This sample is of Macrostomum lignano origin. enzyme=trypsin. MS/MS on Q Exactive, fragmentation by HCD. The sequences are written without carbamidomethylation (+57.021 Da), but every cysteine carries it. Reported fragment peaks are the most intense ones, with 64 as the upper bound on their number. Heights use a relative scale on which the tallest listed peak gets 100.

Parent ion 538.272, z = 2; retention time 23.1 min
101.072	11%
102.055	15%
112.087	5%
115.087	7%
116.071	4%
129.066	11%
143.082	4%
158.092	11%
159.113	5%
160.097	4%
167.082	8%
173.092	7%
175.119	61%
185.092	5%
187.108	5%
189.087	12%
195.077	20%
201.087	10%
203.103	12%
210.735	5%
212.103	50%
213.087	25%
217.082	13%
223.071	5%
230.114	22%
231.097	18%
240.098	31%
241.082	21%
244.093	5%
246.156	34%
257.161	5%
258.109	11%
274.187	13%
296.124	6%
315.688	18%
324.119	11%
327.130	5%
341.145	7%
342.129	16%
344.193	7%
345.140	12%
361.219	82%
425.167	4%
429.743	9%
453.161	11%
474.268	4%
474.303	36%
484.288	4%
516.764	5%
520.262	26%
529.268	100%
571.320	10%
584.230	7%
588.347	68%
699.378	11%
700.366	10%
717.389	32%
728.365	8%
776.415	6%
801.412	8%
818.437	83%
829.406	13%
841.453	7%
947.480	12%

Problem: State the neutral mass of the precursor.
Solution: 1074.529 Da, i.e. (m/z − 1.00728) × 2.

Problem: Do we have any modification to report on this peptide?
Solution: No, none.

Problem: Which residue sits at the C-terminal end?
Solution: Arginine (R).

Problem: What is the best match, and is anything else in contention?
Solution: QETENISVR
Est. probability: 99%

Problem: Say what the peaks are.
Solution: a1 = 101.07 | immonium E = 102.06 | immonium R-NH3 = 112.09 | y1-NH3 = 158.09 | internal SV-CO = 159.11 | y1 = 175.12 | internal SV = 187.11 | internal ET-CO = 203.10 | internal ET-H2O = 213.09 | a2 = 230.11 | internal ET = 231.10 | b2-H2O = 240.10 | b2-NH3 = 241.08 | internal EN = 244.09 | y2-NH3 = 257.16 | b2 = 258.11 | y2 = 274.19 | internal TEN-H2O = 327.13 | b3-H2O = 341.15 | b3-NH3 = 342.13 | y3-NH3 = 344.19 | internal TEN = 345.14 | y3 = 361.22 | y4 = 474.30 | precursor-H2O++ = 529.27 | y5-NH3 = 571.32 | b5-H2O = 584.23 | y5 = 588.35 | y6-H2O = 699.38 | y6-NH3 = 700.37 | y6 = 717.39 | y7-NH3 = 801.41 | y7 = 818.44 | y8 = 947.48

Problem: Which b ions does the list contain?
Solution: b2.

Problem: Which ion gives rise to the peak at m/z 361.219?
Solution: The m/z 361.219 peak is y3, meaning the last 3 residues (SVR), charge 1+.

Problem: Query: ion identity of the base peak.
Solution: The peak at m/z 529.268 is the ion precursor-H2O++, which here means the whole peptide after loss of water.